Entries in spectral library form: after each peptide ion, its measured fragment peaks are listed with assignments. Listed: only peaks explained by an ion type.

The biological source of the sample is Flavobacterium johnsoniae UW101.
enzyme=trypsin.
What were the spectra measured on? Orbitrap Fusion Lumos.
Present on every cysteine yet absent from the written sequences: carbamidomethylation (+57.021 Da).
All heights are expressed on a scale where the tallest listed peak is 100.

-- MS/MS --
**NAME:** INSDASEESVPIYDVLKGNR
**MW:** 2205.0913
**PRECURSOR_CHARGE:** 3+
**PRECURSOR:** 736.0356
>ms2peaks
ion 199.0714: 5 int. SE-H2O
ion 202.0816: 4 int. NS
ion 217.0809: 7 int. SE
ion 228.1338: 14 b2
ion 274.1025: 4 int. SDA
ion 315.1667: 3 b3
ion 328.1133: 7 int. SEE-H2O
ion 346.1245: 4 int. SEE
ion 346.1830: 12 y3
ion 474.2775: 11 y4
ion 489.2331: 6 int. PIYD
ion 587.3610: 8 y5
ion 587.8311: 29 y10++
ion 680.8820: 5 y12++
ion 686.4315: 13 y6
ion 701.3863: 4 int. PIYDVL
ion 801.4536: 7 y7
ion 964.5182: 20 y8
ion 1077.5985: 5 y9
ion 1157.6285: 5 y10-NH3
ion 1174.6548: 100 y10
ion 1360.7562: 12 y12
Estimated confidence: 99%

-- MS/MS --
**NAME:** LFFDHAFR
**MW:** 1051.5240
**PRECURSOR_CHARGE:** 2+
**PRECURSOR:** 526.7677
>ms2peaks
ion 110.0706: 8 H immonium
ion 120.0801: 69 F immonium
ion 175.1183: 17 y1
ion 233.1642: 72 a2
ion 261.1592: 22 b2
ion 265.6445: 14 y4++
ion 322.1880: 10 y2
ion 323.1568: 8 y5++
ion 387.6865: 5 y6-H2O++
ion 393.2237: 25 y3
ion 396.6918: 30 y6++
ion 470.2262: 20 y7++
ion 470.7264: 23 y7++ isotope
ion 530.2819: 72 y4
ion 628.2795: 7 y5-NH3
ion 645.3096: 41 y5
ion 774.3664: 9 y6-H2O
ion 792.3765: 100 y6
ion 939.4444: 27 y7
Estimated confidence: 99%